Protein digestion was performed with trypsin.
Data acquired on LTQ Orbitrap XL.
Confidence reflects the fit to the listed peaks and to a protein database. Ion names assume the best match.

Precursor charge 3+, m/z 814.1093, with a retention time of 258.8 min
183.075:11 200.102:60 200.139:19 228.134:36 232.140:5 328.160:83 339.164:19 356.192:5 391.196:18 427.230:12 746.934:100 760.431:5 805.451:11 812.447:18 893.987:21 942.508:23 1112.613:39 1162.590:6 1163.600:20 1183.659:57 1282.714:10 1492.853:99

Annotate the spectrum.
232.140 is y2, 805.451 is y7, 942.508 is y8, 1112.613 is y10, 1183.659 is y11, 1282.714 is y12, 1492.853 is y14, 746.934 is y14++, 812.447 is y15++, 893.987 is y16++, 200.102 is b2, 328.160 is b3, 427.230 is b4, 183.075 is b2-NH3, 200.139 is int QV-CO, 228.134 is int QV, 356.192 is int QQV, 391.196 is int QVY

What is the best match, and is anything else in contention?
AQQVQVYMPLVAGLHAILFEGR, 99%

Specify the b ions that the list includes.
b2, b3 and b4.

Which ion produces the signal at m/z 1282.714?
It is y12 at m/z 1282.714: the last 12 residues (VAGLHAILFEGR), charge 1+.

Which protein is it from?
Glycerol-3-phosphate dehydrogenase [NAD(P)+] (gpsA, Q88FC9), residues 293 to 314.